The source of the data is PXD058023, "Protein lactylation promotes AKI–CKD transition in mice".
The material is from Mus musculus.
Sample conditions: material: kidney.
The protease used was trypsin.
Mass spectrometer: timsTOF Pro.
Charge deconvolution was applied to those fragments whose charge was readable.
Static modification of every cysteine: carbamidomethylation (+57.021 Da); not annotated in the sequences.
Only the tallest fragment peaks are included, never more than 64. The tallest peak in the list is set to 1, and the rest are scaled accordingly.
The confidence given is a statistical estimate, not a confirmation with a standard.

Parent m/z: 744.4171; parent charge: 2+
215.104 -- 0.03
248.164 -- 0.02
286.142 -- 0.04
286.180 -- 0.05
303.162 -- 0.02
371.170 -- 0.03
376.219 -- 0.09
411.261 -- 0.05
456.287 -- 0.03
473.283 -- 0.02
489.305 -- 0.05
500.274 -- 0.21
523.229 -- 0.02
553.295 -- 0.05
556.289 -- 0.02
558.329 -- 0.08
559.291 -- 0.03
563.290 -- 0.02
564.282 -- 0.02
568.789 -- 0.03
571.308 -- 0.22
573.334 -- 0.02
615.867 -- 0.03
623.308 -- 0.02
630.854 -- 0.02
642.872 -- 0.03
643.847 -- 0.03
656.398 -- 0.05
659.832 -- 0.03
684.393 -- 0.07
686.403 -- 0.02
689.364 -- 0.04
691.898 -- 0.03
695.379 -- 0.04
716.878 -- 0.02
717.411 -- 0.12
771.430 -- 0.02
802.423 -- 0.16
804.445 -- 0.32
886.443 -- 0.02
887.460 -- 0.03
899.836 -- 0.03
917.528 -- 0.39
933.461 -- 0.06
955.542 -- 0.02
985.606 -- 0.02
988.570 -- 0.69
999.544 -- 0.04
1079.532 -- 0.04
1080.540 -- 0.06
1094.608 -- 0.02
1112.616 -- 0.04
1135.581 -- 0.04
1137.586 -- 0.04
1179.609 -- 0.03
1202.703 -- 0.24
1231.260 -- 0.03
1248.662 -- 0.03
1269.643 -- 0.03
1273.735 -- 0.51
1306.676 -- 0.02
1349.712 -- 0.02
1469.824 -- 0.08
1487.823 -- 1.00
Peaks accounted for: b2 at 215.104; y2 at 248.164; b3 at 286.142; y4 at 376.219; y5 at 489.305; b4 at 500.274; b5-H2O at 553.295; b5 at 571.308; a6 at 656.398; b6 at 684.393; y7 at 717.411; b7 at 771.430; y8 at 804.445; b8 at 886.443; y9 at 917.528; y10 at 988.570; b9 at 999.544; b10-H2O at 1094.608; b10 at 1112.616; y11 at 1202.703; y12 at 1273.735
Rank 1: DVAK[hydroxyisobutyryl]ALSDLIGATK
ID confidence: probable, 90%
Could also be: nothing close
PTMs: hydroxyisobutyrylation on K4 | Elemental formula: C65H114N16O23 | Matched intensity: 57% | Backbone bonds with an ion: 10 of 13 | Protein match: Talin-2 (Tln2, Q71LX4) | Measured neutral mass: 1486.820 Da